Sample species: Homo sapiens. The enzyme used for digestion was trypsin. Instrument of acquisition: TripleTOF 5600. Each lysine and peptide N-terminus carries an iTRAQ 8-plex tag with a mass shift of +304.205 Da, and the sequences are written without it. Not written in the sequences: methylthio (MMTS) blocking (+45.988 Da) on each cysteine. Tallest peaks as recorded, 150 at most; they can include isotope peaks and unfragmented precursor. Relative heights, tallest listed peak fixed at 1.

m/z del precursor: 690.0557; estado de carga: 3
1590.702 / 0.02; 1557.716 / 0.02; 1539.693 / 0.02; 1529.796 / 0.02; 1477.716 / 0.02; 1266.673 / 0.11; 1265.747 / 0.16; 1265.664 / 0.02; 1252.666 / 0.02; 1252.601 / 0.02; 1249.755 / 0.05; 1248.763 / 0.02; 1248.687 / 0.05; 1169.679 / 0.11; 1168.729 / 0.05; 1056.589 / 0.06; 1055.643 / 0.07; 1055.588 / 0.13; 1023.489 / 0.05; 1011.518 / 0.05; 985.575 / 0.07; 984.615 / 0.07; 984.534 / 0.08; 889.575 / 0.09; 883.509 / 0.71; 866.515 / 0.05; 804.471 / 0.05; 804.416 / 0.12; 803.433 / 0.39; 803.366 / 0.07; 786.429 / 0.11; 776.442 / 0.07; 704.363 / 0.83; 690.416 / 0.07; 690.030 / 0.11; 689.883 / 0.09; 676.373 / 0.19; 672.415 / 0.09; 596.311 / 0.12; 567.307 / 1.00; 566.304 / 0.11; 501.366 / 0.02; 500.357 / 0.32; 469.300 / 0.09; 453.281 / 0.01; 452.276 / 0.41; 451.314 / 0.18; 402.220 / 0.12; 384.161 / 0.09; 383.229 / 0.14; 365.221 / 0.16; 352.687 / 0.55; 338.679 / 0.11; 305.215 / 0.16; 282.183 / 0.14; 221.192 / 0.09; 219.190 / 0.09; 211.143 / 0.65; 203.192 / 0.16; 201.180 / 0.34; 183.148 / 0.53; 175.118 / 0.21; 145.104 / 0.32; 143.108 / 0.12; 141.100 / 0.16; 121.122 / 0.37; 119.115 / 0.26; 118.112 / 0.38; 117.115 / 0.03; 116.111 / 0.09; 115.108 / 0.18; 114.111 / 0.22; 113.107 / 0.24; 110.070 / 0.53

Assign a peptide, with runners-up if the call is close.
FDHVPLATPNGDVLIR
Reliability: secure, 99%

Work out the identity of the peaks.
y1 +R (175.118); y4 +VLI (500.357); y6 +GD (672.415); y8 +PN (883.509); y9 +T (984.534); y10 +A (1055.588); b1 +F (452.276); b2 +D (567.307); b3 +H (704.363); b3 2+ (352.687); b4 +V (803.433); b4 2+ (402.220); y12-NH3 (1248.687); a3 (676.373); internal-PL-CO (183.148); internal-PL (211.143); internal-PLA (282.183); internal-PLAT (383.229); immonium H (110.070); reporter ion (113.107); reporter ion (114.111); reporter ion (115.108); reporter ion (116.111); reporter ion (117.115); reporter ion (118.112); reporter ion (119.115); reporter ion (121.122); b1 iso1 (453.281); y10 iso1 (1056.589)

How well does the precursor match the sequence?
Theoretical m/z 690.0546; mass error +1.6 ppm.

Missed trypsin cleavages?
Zero.

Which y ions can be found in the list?
y1, y4, y6, y8, y9 and y10.

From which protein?
ATP-binding cassette sub-family D member 3 (ABCD3, P28288), residues 442 to 457.